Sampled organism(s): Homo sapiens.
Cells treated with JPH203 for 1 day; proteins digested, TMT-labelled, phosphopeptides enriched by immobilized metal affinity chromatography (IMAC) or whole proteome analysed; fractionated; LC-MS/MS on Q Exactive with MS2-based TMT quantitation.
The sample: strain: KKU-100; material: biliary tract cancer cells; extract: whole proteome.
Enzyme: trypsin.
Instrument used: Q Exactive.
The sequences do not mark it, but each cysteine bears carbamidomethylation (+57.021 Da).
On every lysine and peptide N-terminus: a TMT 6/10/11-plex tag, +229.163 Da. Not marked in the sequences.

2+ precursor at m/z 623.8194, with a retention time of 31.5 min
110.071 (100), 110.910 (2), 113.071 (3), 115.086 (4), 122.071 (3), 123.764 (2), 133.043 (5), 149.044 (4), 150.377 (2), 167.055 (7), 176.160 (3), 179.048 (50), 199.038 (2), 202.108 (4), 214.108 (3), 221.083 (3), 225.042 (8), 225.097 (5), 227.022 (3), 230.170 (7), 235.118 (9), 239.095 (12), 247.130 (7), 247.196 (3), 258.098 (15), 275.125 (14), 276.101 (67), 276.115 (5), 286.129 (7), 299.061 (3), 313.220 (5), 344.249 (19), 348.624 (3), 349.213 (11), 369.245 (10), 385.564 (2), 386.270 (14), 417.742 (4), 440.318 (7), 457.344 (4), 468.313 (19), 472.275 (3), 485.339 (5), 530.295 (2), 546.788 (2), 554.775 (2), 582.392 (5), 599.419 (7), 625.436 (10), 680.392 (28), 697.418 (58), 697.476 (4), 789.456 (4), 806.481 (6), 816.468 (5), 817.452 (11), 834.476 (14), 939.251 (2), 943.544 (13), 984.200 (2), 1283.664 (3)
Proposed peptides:
1. RVPDHHPC (confident)
Mods: only the fixed ones
Formula: C50[13C]4H84N17[15N]O14S
Monoisotopic mass: 1245.6240 Da
Bond coverage: 7 of 7
From protein: T-complex protein 1 subunit beta (CCT2, P78371)
Protein positions: 528-535
Observed mass: 1245.624 Da
Peaks accounted for:
179.048	y1 +C
276.101	y2 +P
386.270	b1 +R
485.339	b2 +V
582.392	b3 +P
697.418	b4 +D
349.213	b4²⁺
834.476	b5 +H
417.742	b5²⁺
468.313	b2-NH3
680.392	b4-NH3
816.468	b5-H2O
817.452	b5-NH3
457.344	a2
806.481	a5
235.118	int HP
247.130	int HH-CO
275.125	int HH
110.071	imm H
133.043	imm C(cam)
230.170	whole tag